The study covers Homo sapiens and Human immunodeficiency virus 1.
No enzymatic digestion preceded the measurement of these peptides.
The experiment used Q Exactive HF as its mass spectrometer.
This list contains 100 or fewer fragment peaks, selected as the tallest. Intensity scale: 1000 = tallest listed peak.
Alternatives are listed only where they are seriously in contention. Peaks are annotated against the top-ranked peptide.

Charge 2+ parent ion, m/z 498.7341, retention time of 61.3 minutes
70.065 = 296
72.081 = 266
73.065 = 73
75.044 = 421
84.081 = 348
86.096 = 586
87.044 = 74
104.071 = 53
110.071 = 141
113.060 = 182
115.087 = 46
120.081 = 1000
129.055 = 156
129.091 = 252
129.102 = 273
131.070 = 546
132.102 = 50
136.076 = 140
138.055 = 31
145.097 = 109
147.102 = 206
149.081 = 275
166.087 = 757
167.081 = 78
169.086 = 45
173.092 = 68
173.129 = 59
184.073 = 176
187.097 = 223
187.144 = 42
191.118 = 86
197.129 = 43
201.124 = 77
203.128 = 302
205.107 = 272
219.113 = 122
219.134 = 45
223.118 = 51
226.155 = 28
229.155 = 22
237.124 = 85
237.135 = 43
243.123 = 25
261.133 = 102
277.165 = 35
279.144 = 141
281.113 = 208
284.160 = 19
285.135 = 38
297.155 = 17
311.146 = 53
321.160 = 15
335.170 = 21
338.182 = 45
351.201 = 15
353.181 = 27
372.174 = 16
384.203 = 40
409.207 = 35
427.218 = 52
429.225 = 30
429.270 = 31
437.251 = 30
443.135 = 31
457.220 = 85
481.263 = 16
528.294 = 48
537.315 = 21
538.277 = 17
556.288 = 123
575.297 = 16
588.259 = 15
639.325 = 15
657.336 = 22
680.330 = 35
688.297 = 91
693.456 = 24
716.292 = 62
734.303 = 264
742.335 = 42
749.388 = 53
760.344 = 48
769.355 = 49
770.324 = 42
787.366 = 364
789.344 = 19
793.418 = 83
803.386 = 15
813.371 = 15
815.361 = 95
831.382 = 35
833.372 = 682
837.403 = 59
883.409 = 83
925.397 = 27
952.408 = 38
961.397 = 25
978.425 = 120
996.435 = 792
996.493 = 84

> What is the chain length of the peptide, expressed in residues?
It has 9 residues.

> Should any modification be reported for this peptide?
No.

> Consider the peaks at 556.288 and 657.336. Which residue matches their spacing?
A residue mass of 101.048, that of threonine (T), matches the observed gap of 101.048.

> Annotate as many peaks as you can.
166.087 = y1 +F, 237.124 = y2 +A, 173.092 = b2 +TA, 457.220 = b4 +FH, 556.288 = b5 +V, 657.336 = b6 +T, 760.344 = b7 +C, 831.382 = b8 +A, 219.113 = y2-18, 538.277 = b5-18, 639.325 = b6-18, 742.335 = b7-18, 813.371 = b8-18, 145.097 = a2, 429.225 = a4, 528.294 = a5, 803.386 = a8, 338.182 = HVT internal, 384.203 = FHV internal, 72.081 = imm V, 110.071 = imm H, 120.081 = imm F

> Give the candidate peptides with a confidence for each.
{"TAFHVTCAF": "confident"}